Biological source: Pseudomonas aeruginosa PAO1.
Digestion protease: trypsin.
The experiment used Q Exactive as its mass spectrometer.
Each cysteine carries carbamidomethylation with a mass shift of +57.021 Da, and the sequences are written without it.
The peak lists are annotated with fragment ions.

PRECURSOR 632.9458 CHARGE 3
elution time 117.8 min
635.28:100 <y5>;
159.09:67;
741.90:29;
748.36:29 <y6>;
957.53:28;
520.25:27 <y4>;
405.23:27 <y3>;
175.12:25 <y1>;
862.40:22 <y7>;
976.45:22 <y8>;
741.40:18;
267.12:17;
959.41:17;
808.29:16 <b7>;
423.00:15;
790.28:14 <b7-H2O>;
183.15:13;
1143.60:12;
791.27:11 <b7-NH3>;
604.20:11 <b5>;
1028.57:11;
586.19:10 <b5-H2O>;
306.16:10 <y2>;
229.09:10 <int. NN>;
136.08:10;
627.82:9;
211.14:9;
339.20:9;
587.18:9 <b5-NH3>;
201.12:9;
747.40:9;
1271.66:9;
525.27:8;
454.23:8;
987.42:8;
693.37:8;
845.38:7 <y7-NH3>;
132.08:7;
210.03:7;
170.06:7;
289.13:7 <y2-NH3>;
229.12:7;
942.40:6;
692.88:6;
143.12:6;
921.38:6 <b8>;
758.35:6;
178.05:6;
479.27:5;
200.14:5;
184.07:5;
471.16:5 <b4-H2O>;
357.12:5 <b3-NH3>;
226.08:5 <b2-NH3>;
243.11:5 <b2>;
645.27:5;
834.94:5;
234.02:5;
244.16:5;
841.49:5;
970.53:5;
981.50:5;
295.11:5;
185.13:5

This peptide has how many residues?
16 amino acid residues.

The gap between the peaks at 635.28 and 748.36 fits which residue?
The residue matching the gap of 113.08 is leucine or isoleucine (L/I), residue mass 113.08.

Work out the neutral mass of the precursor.
By the relation M = (m/z − 1.00728) × 3, M is 1895.816 Da.

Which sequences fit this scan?
QNMDDFGLNNIDDVMR
Confidence: confident
Probably mixed in: IDWPLQDAPLLSEKDR [z=3] - b2 229.12, y6 747.40, y8 957.53, y9 1028.57, y10 1143.60, y11 1271.66